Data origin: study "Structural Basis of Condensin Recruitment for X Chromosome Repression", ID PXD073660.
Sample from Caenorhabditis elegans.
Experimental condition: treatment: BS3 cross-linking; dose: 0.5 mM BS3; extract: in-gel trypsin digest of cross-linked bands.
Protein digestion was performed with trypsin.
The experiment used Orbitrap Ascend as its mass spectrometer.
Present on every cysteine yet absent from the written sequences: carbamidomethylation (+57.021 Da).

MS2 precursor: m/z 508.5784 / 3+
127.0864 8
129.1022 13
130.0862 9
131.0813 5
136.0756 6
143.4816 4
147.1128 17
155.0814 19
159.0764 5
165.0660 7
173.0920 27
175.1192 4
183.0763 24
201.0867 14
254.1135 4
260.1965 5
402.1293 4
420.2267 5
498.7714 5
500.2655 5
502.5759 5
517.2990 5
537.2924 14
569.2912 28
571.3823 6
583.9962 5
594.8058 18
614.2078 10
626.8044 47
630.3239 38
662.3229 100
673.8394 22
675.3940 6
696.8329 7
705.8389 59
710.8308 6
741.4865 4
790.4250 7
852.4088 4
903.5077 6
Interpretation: (ac)-ASADSM(ox)IDRVCIK
How sure: likely, 80%
Precursor neutral mass: 1522.713 Da
Fragment ions:
127.0864 8 ?
129.1022 13 y1-18
130.0862 9 y1-17
131.0813 5 int SA-28
136.0756 6 ?
143.4816 4 ?
147.1128 17 y1
155.0814 19 ?
159.0764 5 int SA
165.0660 7 ?
173.0920 27 a2
175.1192 4 ?
183.0763 24 b2-18
201.0867 14 b2
254.1135 4 b3-18
260.1965 5 y2
402.1293 4 ?
420.2267 5 y3
498.7714 5 ?
500.2655 5 ?
502.5759 5 precursor-18(3+)
517.2990 5 ?
537.2924 14 y9-64(2+)
569.2912 28 y9(2+)
571.3823 6 ?
583.9962 5 ?
594.8058 18 y10-64(2+)
614.2078 10 ?
626.8044 47 y10(2+)
630.3239 38 y11-64(2+)
662.3229 100 y11(2+)
673.8394 22 y12-64(2+)
675.3940 6 y5
696.8329 7 y12-18(2+)
705.8389 59 y12(2+)
710.8308 6 ?
741.4865 4 ?
790.4250 7 y6
852.4088 4 ?
903.5077 6 y7